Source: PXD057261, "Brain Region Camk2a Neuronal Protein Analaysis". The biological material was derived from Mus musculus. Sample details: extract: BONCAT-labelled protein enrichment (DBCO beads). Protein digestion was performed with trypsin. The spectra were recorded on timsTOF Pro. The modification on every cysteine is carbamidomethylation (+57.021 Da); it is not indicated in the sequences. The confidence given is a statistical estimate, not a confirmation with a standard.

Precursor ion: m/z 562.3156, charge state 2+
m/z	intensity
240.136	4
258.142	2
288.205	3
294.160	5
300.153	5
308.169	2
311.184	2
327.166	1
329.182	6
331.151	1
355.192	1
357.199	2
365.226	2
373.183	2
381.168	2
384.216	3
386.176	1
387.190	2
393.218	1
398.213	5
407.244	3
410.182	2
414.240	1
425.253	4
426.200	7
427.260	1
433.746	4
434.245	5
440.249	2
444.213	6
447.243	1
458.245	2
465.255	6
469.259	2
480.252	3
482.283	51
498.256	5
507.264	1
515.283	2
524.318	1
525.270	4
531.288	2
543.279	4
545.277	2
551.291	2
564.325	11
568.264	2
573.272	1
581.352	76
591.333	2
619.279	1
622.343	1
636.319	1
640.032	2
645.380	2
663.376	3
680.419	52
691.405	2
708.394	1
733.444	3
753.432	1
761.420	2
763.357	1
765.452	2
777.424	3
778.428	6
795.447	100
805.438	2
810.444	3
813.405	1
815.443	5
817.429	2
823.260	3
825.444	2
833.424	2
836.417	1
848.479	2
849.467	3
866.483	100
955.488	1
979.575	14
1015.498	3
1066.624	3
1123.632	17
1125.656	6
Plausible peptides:
1. GSLADVVGHLR: very high, 99%
PTMs: none | Formula: C48H82N16O15 | Share of listed intensity explained: 76% | Bond coverage: 7 of 10 | Protein: Regulating synaptic membrane exocytosis protein 1 (Rims1, Q99NE5) | Species: Mus musculus
Peak annotations: y7+ at 795.447; y8+ at 866.483; y5+ at 581.352; y6+ at 680.419; y4+ at 482.283; y9+ at 979.575; y5-NH3+ at 564.325; b5-H2O+ at 426.200; b5+ at 444.213; y7-NH3+ at 778.428; b4+ at 329.182; y4-NH3+ at 465.255; internal LAD at 300.153; y8++ at 433.746; b6+ at 543.279; b3-H2O+ at 240.136; b6-H2O+ at 525.270; y8-NH3+ at 849.467; y2+ at 288.205; b3+ at 258.142; internal SLAD at 387.190; a6+ at 515.283; y8-H2O+ at 848.479; internal GHL at 308.169; b9+ at 836.417